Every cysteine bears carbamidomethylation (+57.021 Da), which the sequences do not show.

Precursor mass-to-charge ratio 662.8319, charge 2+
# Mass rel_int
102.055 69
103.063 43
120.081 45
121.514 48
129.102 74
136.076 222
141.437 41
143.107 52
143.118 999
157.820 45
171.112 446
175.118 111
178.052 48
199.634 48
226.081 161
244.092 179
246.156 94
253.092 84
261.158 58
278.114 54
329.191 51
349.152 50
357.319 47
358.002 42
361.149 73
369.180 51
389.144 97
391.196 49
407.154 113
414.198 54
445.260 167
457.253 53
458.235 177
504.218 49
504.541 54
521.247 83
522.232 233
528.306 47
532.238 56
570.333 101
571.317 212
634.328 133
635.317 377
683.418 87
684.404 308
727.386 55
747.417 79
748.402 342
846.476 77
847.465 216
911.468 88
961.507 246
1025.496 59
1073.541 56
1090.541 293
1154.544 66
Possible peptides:
- AVENYLIQ[Deamidated]M[Oxidation]AR [0.95]
Mods: deamidation on Q8 and oxidation on M9
Calculated monoisotopic mass: 1323.6493 Da
Precursor mass error: -0.0 ppm
Bond coverage: 8 of 10
Protein: Programmed cell death protein 5 (Pdcd5, P56812)
Organism: Mus musculus
Measured neutral mass: 1323.649 Da
Residues whose order the peaks leave open: A1-V2, Q8-M9
Fragment ions: 102.055 (E immonium), 136.076 (Y immonium), 143.118 (a2), 171.112 (b2), 175.118 (y1), 226.081 (internal EN-H2O), 244.092 (internal EN), 246.156 (y2), 278.114 (internal NY), 329.191 (y3-CH4SO), 389.144 (internal ENY-H2O), 391.196 (internal NYL), 407.154 (internal ENY), 414.198 (b4), 458.235 (y4-CH4SO), 504.218 (y4-H2O), 522.232 (y4), 571.317 (y5-CH4SO), 635.317 (y5), 684.404 (y6-CH4SO), 748.402 (y6), 847.465 (y7-CH4SO), 911.468 (y7), 961.507 (y8-CH4SO), 1025.496 (y8), 1154.544 (y9)

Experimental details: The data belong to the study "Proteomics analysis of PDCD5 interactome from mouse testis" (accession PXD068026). Sample: Mus musculus. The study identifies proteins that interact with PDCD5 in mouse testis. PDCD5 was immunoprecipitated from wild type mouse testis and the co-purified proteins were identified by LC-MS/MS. Peptides were produced with trypsin as the protease. The instrument in this experiment was Q Exactive Plus. The software merged each recognised isotope cluster into one peak at charge 1.